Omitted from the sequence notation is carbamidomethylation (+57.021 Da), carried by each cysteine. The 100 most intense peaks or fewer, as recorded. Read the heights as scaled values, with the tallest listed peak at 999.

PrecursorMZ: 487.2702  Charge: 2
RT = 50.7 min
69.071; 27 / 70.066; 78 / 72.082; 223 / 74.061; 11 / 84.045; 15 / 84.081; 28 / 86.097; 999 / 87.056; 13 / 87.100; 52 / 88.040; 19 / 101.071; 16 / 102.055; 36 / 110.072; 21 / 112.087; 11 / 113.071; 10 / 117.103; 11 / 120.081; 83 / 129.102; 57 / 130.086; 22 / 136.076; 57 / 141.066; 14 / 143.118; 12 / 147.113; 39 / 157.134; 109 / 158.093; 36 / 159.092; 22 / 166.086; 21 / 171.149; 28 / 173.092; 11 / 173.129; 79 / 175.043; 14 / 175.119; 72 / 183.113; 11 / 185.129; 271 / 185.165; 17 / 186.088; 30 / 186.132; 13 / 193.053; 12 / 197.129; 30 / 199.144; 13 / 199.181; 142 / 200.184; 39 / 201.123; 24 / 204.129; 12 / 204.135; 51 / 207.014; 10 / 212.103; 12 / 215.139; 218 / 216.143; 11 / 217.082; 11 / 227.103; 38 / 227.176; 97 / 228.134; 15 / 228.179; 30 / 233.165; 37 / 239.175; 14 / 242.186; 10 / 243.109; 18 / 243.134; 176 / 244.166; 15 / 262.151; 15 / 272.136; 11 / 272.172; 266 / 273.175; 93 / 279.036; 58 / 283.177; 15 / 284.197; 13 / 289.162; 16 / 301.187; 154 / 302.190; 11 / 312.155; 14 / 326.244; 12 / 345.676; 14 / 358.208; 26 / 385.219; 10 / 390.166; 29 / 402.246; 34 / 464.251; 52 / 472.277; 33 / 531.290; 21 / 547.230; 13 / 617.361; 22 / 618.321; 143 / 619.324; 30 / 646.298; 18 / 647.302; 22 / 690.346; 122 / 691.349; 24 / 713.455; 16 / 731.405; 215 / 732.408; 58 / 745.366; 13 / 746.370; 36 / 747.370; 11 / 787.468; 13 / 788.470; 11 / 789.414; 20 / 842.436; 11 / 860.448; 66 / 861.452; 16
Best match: IAVPEYPGK
Probability correct: 95%
Modifications: none
Monoisotopic mass: 972.5280 Da
Mass error: -2.2 ppm
Intensity explained: 49%
Observed mass: 972.526 Da
Residues whose order the peaks leave open: P4-E5
Annotated peaks:
70.066: Imm-P
72.082: Imm-V
84.045: Imm-E-H2O
84.081: Imm-K-NH3
86.097: Imm-L/I
87.100: Imm-L/I 13C
102.055: Imm-E
129.102: y1-H2O
130.086: y1-NH3
136.076: Imm-Y
147.113: y1
157.134: a2
185.129: b2
186.132: b2 13C
197.129: int VP
204.135: y2
227.103: int PE
283.177: y3-H2O
284.197: b3
301.187: y3
302.190: y3 13C
345.676: y6++
390.166: int PEY
464.251: y4
690.346: y6
691.349: y6 13C
789.414: y7
842.436: y8-H2O
860.448: y8
861.452: y8 13C
Another precursor seems to contribute: IEISELNR (2+), giving y1 175.119, b2 243.134, y2 289.162, y3 402.246, y4 531.290, y5 618.321, y6 731.405

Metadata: The protein sample was treated with trypsin for digestion. Which instrument? Q Exactive.